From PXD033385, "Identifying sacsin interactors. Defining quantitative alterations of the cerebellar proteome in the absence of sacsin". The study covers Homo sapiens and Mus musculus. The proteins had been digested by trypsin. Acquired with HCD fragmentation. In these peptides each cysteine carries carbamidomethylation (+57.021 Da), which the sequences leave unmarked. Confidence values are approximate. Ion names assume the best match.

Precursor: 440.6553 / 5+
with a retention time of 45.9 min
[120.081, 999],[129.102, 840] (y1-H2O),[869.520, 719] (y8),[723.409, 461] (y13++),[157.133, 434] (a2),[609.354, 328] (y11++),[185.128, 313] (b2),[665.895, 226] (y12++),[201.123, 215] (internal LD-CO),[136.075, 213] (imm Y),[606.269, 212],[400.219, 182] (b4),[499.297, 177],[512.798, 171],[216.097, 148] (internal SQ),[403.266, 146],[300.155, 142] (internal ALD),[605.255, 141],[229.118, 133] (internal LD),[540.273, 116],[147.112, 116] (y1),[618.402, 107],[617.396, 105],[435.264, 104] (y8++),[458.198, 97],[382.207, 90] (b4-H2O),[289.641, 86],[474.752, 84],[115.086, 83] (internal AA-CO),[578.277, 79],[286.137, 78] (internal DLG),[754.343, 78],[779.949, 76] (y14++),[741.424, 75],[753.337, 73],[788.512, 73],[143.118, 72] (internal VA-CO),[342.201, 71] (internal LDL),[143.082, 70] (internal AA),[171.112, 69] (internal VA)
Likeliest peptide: IASQVAALDLGYKPGVEAIRK 0.90
Molecular formula: C99H167N27O29
Monoisotopic mass: 2198.2423 Da
Precursor mass error: -1.0 ppm
Cleavages seen: 8 of 20
Measured neutral mass: 2198.240 Da